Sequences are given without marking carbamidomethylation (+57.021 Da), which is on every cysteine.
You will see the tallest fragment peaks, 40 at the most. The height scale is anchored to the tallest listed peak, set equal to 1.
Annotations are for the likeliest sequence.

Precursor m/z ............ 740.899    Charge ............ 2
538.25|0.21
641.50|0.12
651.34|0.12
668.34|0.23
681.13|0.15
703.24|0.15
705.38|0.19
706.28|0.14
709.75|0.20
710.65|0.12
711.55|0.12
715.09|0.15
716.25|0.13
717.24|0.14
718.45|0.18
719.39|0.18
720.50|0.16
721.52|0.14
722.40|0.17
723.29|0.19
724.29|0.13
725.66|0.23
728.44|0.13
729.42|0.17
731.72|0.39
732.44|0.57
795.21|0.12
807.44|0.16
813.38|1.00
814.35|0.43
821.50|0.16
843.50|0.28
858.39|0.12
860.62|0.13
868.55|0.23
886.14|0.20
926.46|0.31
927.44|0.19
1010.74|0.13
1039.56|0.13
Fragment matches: y7 813.38, y8 926.46, y9 1039.56, b6 668.34, b5-NH3 538.25, b6-NH3 651.34, precursor-H2O++ 731.72, y7 13C 814.35, y8 13C 927.44
Best hit: QAELLLPGAEFHR
Assignment confidence: 90%
Runners-up: none found
Modifications: none
Protein's organism: Mus musculus
Precursor neutral mass: 1479.783 Da

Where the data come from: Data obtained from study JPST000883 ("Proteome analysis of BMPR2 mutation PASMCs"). The sample is from Mus musculus. Recorded for this sample: material: pulmonary artery smooth muscle cells; treatment: hypoxia. Enzyme used for proteolysis: trypsin. Run on Orbitrap Fusion ETD. Fragment tolerance: 0.5 m/z.